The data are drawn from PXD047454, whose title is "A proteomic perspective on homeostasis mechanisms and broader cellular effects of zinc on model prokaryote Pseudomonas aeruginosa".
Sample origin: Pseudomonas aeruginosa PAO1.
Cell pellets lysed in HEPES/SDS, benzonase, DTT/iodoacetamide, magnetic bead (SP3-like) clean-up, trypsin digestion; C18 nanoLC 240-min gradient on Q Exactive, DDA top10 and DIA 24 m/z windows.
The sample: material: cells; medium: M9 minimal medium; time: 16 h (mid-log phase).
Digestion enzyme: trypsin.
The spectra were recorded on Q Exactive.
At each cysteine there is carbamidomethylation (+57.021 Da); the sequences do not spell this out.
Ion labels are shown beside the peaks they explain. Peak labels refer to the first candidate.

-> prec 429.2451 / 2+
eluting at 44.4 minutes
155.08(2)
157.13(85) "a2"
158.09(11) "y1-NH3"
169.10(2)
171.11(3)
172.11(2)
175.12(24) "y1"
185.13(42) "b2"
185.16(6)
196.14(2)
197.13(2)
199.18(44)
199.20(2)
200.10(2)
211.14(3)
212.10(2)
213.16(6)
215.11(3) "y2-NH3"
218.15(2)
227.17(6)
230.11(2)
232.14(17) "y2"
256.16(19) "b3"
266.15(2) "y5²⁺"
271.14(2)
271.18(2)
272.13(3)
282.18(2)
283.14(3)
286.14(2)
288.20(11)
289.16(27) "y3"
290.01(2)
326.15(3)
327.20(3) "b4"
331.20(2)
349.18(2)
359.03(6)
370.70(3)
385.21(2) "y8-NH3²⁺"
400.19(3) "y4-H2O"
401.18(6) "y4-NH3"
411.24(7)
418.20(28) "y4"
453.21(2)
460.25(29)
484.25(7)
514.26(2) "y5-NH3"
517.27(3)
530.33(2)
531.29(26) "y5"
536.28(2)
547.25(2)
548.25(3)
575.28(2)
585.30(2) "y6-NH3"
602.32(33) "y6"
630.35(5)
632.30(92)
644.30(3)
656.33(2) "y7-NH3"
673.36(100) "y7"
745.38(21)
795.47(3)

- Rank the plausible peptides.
  AIAAIEGGR
Confidence: 99%

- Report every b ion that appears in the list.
  b2, b3 and b4.